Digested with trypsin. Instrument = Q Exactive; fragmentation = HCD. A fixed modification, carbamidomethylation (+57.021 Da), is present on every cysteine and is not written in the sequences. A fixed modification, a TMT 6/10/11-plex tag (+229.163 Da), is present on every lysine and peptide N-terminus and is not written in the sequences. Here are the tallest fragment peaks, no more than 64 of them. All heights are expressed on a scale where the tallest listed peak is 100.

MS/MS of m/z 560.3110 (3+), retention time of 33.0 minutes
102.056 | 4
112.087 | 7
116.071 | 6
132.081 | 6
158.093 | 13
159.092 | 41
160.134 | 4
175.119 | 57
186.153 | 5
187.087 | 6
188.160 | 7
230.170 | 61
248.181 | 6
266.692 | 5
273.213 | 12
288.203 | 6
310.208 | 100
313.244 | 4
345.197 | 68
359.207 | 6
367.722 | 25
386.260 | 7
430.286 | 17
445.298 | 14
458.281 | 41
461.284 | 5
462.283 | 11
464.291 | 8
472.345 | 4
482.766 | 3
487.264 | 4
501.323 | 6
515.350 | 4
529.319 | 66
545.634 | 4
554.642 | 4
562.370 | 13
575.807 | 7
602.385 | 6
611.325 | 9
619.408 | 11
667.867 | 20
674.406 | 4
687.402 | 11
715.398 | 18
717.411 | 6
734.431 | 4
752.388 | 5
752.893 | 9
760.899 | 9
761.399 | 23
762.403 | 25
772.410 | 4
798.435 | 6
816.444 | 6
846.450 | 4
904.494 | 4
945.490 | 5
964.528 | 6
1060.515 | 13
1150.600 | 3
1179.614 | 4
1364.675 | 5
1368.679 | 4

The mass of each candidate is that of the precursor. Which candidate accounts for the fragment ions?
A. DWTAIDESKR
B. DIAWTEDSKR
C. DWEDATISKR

Candidate B.

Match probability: 0.99
Peak labels:
* 102.06 = Imm-E
* 112.09 = Imm-R-NH3
* 158.09 = y1-NH3
* 159.09 = Imm-W
* 175.12 = y1
* 230.17 = intact tag
* 266.69 = y2++
* 310.21 = y3++
* 345.20 = b1
* 359.21 = y4-NH3++
* 367.72 = y4++
* 430.29 = a2
* 445.30 = internal SK
* 458.28 = b2
* 482.77 = y6++
* 501.32 = a3
* 515.35 = y2-NH3
* 529.32 = b3
* 575.81 = y7++
* 602.39 = y3-NH3
* 611.33 = y8++
* 619.41 = y3
* 667.87 = y9++
* 687.40 = a4
* 715.40 = b4
* 717.41 = y4-NH3
* 734.43 = y4
* 798.44 = b5-H2O
* 816.44 = b5
* 846.45 = y5-NH3
* 945.49 = b6
* 964.53 = y6
* 1060.52 = b7
* 1150.60 = y7